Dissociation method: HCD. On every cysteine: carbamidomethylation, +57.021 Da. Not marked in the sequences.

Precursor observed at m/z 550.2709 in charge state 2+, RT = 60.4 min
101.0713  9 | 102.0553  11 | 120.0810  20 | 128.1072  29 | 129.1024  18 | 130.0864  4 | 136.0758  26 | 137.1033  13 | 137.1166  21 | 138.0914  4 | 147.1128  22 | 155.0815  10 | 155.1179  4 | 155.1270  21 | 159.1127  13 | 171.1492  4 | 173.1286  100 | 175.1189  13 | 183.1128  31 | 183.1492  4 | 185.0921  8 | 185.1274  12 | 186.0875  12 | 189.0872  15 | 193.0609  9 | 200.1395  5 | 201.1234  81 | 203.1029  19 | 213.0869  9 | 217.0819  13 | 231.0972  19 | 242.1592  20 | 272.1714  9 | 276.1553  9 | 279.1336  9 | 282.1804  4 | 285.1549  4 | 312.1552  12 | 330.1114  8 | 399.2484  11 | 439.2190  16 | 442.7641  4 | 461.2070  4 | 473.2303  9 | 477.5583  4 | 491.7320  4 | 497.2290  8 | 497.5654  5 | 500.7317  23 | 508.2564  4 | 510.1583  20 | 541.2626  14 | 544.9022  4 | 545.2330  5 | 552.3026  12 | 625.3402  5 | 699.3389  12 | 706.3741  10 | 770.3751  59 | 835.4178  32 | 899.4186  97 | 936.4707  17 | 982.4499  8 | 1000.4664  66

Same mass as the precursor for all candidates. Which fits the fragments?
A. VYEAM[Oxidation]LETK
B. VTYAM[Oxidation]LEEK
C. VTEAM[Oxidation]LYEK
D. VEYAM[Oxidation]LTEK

VTEAM[Oxidation]LYEK, choice C. Matches among the b and y ions: 3 for A, 6 for B, 10 for C and 4 for D.

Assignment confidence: very high, 99%
Marked peaks: 102.0553 imm. E | 129.1024 y1-H2O+ | 130.0864 y1-NH3+ | 136.0758 imm. Y | 147.1128 y1+ | 173.1286 a2+ | 183.1128 b2-H2O+ | 201.1234 b2+ | 203.1029 int TE-CO | 213.0869 int TE-H2O | 231.0972 int TE | 276.1553 y2+ | 312.1552 b3-H2O+ | 439.2190 y3+ | 461.2070 int EAM[Oxidation]L | 491.7320 y8-H2O++ | 500.7317 y8++ | 541.2626 parent-H2O++ | 552.3026 y4+ | 699.3389 y5+ | 706.3741 y6-CH4SO+ | 770.3751 y6+ | 835.4178 y7-CH4SO+ | 899.4186 y7+ | 936.4707 y8-CH4SO+ | 982.4499 y8-H2O+ | 1000.4664 y8+